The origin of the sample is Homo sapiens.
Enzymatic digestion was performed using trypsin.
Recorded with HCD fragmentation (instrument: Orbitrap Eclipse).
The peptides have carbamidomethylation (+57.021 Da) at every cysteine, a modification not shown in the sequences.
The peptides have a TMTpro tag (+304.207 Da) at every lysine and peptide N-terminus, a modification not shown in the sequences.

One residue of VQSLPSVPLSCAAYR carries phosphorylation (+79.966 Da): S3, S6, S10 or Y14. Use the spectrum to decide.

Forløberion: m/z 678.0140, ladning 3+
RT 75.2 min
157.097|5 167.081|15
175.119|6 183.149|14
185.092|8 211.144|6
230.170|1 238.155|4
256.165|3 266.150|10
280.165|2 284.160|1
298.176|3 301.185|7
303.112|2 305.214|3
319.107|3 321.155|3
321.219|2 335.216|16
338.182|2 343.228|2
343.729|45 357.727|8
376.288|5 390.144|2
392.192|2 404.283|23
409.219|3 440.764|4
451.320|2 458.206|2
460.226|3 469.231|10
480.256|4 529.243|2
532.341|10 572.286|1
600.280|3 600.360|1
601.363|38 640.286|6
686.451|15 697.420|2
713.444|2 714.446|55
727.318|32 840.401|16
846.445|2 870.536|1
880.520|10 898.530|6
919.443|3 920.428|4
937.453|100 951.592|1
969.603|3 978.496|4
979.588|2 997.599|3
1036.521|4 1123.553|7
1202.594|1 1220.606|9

So it is S3: VQS[Phospho]LPSVPLSCAAYR. Evidence: y(10) at 1123.553 and y(11) at 1220.606. Fits S3. Does not fit S6. Ion evidence (y(6) at 727.318, y(7) at 840.401 and y(8) at 937.453) fits S3, not S10. There is a fit between y(6) at 727.318, y(7) at 840.401 and y(8) at 937.453 and S3, and none between y(6) at 727.318, y(7) at 840.401 and y(8) at 937.453 and Y14.

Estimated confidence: secure
Annotated peaks:
* 175.12 = y(1)
* 338.18 = y(2)
* 409.22 = y(3)
* 480.26 = y(4)
* 640.29 = y(5)
* 727.32 = y(6)
* 840.40 = y(7)
* 937.45 = y(8)
* 469.23 = y(8) 2+
* 1036.52 = y(9)
* 1123.55 = y(10)
* 1220.61 = y(11)
* 404.28 = b(1)
* 532.34 = b(2)
* 321.16 = y(2)-NH3
* 392.19 = y(3)-NH3
* 919.44 = y(8)-H2O
* 920.43 = y(8)-NH3
* 460.23 = y(8)-H2O 2+
* 1202.59 = y(11)-H2O
* 601.36 = b(3)-H3PO4
* 714.45 = b(4)-H3PO4
* 898.53 = b(6)-H3PO4
* 978.50 = b(6)-H2O
* 997.60 = b(7)-H3PO4
* 376.29 = a(1)
* 157.10 = int. PS-CO
* 167.08 = int. PS-H2O
* 183.15 = int. LP-CO
* 185.09 = int. PS
* 211.14 = int. LP
* 266.15 = int. PSV-H2O
* 280.17 = int. LPS-H2O
* 284.16 = int. PSV
* 298.18 = int. LPS
* 303.11 = int. CAA
* 319.11 = int. SCA
* 390.14 = int. SCAA
* 458.21 = int. PLSC
* 529.24 = int. PLSCA
* 600.28 = int. PLSCAA
* 305.21 = cleaved tag